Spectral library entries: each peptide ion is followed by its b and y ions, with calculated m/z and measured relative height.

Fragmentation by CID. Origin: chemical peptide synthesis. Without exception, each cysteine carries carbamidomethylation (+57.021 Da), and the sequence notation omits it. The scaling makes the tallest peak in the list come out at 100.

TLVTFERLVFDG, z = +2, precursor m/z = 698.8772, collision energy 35
215.139|2.0(b2) 314.207|4.0(b3) 338.135|30.0(y3) 415.255|3.0(b4) 424.237|1.0(b7++) 437.203|5.0(y4) 480.779|6.0(b8++) 491.753|1.0(y8++)
530.313|22.0(b9++) 542.277|4.0(y9++) 550.287|7.0(y5) 562.324|5.0(b5) 591.811|6.0(y10++) 603.848|26.0(b10++) 648.353|5.0(y11++) 661.361|35.0(b11++)
706.388|4.0(y6) 835.431|15.0(y7) 847.467|6.0(b7) 960.551|19.0(b8) 982.499|9.0(y8) 1059.620|100.0(b9) 1083.547|13.0(y9) 1182.615|7.0(y10)
1206.688|9.0(b10)

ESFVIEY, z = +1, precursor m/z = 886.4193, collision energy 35
311.124|1.0(y2) 364.150|7.0(b3) 424.208|9.0(y3) 463.219|31.0(b4) 523.276|7.0(y4) 576.303|69.0(b5) 670.345|14.0(y5) 705.345|100.0(b6)

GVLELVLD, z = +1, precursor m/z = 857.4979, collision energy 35
399.224|2.0(b4) 459.281|1.0(y4) 512.308|15.0(b5) 588.324|2.0(y5) 611.376|83.0(b6) 701.408|3.0(y6) 724.460|100.0(b7)

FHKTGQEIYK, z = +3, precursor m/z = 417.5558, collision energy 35
147.113|7.0(y1) 212.134|2.3(y3++) 257.642|4.7(b4++) 285.135|27.9(b2) 286.153|4.7(b5++) 310.176|7.0(y2) 350.182|2.3(b6++) 423.260|4.7(y3)
471.246|11.6(b8++) 483.766|39.5(y8++) 552.303|100.0(y4) 838.430|7.0(y7)

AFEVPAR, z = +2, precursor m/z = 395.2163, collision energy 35
219.113|44.0(b2) 286.164|2.0(y5++) 343.209|32.0(y3) 348.155|18.0(b3) 359.698|5.0(y6++) 442.277|29.0(y4) 447.224|21.0(b4) 571.320|100.0(y5)